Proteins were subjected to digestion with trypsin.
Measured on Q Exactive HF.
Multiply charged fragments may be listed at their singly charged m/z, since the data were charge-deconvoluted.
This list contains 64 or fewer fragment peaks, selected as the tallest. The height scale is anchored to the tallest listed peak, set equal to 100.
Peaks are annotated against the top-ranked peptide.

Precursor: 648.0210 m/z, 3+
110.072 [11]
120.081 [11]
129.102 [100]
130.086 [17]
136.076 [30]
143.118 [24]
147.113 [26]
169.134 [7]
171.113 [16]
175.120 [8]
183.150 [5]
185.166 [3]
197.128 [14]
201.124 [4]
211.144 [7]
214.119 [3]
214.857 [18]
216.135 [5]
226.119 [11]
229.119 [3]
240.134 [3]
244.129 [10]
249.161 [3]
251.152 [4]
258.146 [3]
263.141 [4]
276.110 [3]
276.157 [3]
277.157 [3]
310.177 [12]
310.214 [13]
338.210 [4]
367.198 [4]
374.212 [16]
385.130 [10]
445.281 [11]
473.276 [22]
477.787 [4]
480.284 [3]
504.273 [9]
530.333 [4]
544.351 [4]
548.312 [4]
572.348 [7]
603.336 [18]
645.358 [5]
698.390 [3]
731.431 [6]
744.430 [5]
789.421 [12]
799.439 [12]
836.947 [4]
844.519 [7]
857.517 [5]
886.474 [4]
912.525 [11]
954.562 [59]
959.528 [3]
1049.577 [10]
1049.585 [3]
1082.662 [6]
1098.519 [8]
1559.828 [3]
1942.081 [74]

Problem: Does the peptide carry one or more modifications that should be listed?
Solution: No, there is none to report.

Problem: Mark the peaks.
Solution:
  147.11 y1
  276.16 y2
  504.27 y4
  603.34 y5
  731.43 y6
  844.52 y7
  959.53 y8
  836.95 y14(2+)
  886.47 y15(2+)
  171.11 b2
  129.10 y1-H2O
  130.09 y1-NH3
  258.15 y2-H2O
  367.20 b4-NH3
  143.12 a2

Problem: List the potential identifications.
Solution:
  GLVNNKDIEDLKVEVEK	99%